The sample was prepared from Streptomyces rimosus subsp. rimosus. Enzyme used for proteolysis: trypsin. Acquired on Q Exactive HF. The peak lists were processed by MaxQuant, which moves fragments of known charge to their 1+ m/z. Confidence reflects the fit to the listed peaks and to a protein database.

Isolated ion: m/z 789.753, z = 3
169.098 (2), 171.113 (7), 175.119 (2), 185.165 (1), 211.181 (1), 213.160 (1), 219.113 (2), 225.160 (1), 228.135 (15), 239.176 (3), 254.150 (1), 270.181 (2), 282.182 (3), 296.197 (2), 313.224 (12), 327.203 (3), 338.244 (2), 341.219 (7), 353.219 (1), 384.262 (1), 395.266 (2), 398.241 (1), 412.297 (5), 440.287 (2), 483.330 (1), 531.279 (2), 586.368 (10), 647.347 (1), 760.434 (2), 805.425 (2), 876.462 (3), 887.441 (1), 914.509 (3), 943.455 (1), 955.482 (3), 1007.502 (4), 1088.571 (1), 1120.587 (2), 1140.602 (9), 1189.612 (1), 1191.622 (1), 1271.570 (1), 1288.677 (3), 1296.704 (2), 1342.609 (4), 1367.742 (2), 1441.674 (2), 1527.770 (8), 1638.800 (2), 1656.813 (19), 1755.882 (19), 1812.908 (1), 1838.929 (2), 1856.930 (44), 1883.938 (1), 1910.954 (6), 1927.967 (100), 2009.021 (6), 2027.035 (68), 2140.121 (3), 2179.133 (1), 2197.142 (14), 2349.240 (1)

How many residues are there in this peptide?
It contains 24 residues.

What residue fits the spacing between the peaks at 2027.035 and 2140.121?
The observed gap, 113.086, agrees with the residue mass of leucine or isoleucine (L/I), 113.084.

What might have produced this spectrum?
GLGLVATVEC[Carbamidomethyl]ARPEAAADLVAGAR
Probability: 0.99

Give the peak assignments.
- b2, 171.11
- y1, 175.12
- int. LV-CO, 185.17
- int. LV, 213.16
- b3, 228.14
- int. GLV, 270.18
- a4, 313.22
- b4, 341.22
- b5, 440.29
- y6, 586.37
- y10, 914.51
- y19-H2O++, 955.48
- y12, 1140.60
- y13, 1296.70
- y14, 1367.74
- y15, 1527.77
- y16-H2O, 1638.80
- y16, 1656.81
- y17, 1755.88
- y18-H2O, 1838.93
- y18, 1856.93
- y19-NH3, 1910.95
- y19, 1927.97
- y20-H2O, 2009.02
- y20, 2027.04
- y21, 2140.12
- y22-H2O, 2179.13
- y22, 2197.14

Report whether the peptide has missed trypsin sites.
Missed cleavages: none.